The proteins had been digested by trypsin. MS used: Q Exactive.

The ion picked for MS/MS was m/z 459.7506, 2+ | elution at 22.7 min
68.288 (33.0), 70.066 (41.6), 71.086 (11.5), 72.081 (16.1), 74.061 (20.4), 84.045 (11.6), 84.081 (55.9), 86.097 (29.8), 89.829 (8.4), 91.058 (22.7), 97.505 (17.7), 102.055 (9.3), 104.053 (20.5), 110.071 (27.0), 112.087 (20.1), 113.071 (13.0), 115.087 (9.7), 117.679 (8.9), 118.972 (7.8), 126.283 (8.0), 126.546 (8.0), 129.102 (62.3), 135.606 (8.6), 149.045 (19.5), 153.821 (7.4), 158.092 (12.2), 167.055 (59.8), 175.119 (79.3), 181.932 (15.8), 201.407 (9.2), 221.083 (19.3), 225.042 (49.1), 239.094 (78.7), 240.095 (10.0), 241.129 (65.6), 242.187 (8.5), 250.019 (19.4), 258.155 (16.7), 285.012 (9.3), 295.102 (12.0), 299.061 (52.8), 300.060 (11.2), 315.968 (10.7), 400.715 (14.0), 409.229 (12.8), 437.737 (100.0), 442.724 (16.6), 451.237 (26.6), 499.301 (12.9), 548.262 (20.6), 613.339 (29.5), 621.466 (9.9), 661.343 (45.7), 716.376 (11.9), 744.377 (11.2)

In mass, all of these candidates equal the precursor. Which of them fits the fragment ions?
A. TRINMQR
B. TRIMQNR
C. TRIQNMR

Candidate C, TRIQNMR.

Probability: 0.99
Identified fragments:
74.06: a1
84.05: imm(Q-NH3)
86.10: imm(L/I)
104.05: imm(M)
112.09: imm(R-NH3)
158.09: y1-NH3
175.12: y1
241.13: b2-NH3
258.16: b2
400.72: y6-NH3++
409.23: y6++
451.24: prec-NH3++
499.30: b4
548.26: y4
613.34: b5
661.34: y5
744.38: b6